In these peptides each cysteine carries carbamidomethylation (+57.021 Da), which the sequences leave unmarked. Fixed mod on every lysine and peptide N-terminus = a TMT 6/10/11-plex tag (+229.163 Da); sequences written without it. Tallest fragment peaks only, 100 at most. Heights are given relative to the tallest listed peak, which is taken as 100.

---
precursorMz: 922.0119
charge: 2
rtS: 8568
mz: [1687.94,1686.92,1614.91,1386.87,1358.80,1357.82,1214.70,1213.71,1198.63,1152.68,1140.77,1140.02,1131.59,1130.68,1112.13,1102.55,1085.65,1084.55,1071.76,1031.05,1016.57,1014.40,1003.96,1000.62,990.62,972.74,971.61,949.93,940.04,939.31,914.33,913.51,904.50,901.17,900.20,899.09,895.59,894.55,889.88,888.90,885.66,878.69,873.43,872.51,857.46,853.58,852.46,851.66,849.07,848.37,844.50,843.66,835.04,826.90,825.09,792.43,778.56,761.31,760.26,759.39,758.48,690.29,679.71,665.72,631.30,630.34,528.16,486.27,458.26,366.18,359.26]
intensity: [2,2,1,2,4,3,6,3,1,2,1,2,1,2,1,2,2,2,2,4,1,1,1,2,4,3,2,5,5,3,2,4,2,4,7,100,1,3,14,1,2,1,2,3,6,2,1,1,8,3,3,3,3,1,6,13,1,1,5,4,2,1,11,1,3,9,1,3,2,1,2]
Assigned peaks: 486.27: y4, 843.66: y5 +K, 1213.71: y9, 630.34: b4, 759.39: b5 +E, 872.51: b6 +L, 1357.82: b9 +GAK, 679.71: b9++, 792.43: b11++ +PQ, 631.30: b4 iso1
ID: EVGDELGAKPQLE - confident, 99%
Modifications: only the fixed ones
Calculated monoisotopic mass: 1842.0140 Da
Backbone bonds with an ion: 6 of 12
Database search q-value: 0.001
From protein: Lon protease homolog, mitochondrial (Lonp1, Q924S5)
Position in protein: 235-247
Peptide ends: one end was not made by the enzyme
Residues the ladder does not order: E1-D4, G7-A8, P10-Q11, L12-E13

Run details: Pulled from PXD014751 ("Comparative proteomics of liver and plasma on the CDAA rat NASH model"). Species sampled: Rattus norvegicus. The sample: strain: Han Wistar (RjHan:WI); time: 12 weeks on diet; diet: CDAA and CSAA animals mixed in one TMT plex. Peptides were produced with trypsin as the protease. The instrument in this experiment was Orbitrap Fusion Lumos; ions were fragmented by CID. Fragment m/z values are accurate only to about 0.5.